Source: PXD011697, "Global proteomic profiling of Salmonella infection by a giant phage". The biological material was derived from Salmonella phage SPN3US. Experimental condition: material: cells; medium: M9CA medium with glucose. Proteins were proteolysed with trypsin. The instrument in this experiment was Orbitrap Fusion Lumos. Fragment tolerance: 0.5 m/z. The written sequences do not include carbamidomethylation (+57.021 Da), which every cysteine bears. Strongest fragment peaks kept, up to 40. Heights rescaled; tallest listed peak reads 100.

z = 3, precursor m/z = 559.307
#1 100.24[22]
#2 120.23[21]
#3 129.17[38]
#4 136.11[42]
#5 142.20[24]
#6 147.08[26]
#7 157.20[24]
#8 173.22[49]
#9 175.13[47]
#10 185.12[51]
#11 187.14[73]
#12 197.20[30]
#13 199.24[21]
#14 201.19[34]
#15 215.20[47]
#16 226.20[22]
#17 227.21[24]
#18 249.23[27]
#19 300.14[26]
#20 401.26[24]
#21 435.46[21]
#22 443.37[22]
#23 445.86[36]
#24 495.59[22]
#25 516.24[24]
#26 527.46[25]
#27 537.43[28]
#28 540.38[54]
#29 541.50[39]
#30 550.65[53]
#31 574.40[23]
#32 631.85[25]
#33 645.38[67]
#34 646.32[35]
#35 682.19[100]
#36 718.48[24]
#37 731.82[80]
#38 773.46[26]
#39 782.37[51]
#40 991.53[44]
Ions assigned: 175.13 y1, 645.38 y5, 773.46 y6, 682.19 y12^2, 731.82 y13^2, 782.37 y14^2, 215.20 b2, 516.24 b10^2, 157.20 y1-18, 197.20 b2-18, 443.37 b9-18^2, 187.14 a2, 435.46 y3 or y7-18^2, 136.11 immonium Y, 646.32 y5 M+1
Interpretation: ITVTDSATNKPLPYR
Assignment confidence: secure, 99%
Explained intensity: 47%
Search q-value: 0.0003
Precursor neutral mass: 1674.899 Da
Order taken from the database: T4-N9, P11-Y14